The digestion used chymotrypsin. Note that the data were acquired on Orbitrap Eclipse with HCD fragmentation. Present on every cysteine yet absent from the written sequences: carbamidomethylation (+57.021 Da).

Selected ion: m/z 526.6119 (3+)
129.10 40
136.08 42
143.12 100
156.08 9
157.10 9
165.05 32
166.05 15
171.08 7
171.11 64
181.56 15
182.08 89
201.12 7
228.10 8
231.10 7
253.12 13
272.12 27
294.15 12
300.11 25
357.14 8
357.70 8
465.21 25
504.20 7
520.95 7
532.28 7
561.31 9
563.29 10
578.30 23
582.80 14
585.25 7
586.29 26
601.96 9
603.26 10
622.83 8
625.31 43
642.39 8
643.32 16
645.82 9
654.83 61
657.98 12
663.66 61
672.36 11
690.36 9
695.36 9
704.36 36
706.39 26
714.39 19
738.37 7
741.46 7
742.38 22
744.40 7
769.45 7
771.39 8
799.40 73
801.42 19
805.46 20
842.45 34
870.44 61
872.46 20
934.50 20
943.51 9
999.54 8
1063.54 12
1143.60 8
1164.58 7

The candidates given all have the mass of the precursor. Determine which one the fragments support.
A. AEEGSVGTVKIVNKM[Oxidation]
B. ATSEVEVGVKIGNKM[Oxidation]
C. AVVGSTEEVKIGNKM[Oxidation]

Answer: C

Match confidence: firm
Assignments:
166.05,y1
294.15,y2
465.21,y4
578.30,y5
706.39,y6
805.46,y7
934.50,y8
1063.54,y9
532.28,y9++
582.80,y10++
654.83,y12++
704.36,y13++
171.11,b2
642.39,y6-CH4SO
741.46,y7-CH4SO
999.54,y9-CH4SO
622.83,y12-CH4SO++
645.82,y12-H2O++
672.36,y13-CH4SO++
695.36,y13-H2O++
143.12,a2